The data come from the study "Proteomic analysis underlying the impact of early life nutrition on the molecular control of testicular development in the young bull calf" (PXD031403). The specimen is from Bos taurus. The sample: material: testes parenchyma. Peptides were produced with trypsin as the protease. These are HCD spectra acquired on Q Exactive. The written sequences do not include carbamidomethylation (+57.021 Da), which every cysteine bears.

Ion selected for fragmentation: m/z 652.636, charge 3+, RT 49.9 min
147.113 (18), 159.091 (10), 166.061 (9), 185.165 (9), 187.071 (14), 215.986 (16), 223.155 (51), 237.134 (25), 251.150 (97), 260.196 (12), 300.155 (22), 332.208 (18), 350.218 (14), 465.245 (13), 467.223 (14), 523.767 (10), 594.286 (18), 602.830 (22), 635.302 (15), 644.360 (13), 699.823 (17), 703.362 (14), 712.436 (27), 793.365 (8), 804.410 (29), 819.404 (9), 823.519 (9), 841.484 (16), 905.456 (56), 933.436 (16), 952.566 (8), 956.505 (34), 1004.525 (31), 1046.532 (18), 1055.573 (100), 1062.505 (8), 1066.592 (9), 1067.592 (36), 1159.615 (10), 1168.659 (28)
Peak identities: 147.113 -> y1, 699.823 -> y12^2+, 703.362 -> y6-CH4SO, 804.410 -> y7-CH4SO, 159.091 -> imm(W)
Peptide: EELWTSNEVTM(+15.99)ETDKK, probability 60%
Measured neutral mass: 1954.886 Da
Probable second peptide in the scan: HLVDEPQNLIK (2+, m/z 653.36): 251.150 -> b2, 260.196 -> y2, 350.218 -> b3, 465.245 -> b4, 594.286 -> b5, 712.436 -> y6, 819.404 -> b7, 933.436 -> b8, 956.505 -> y8, 1046.532 -> b9, 1055.573 -> y9, 1159.615 -> b10, 1168.659 -> y10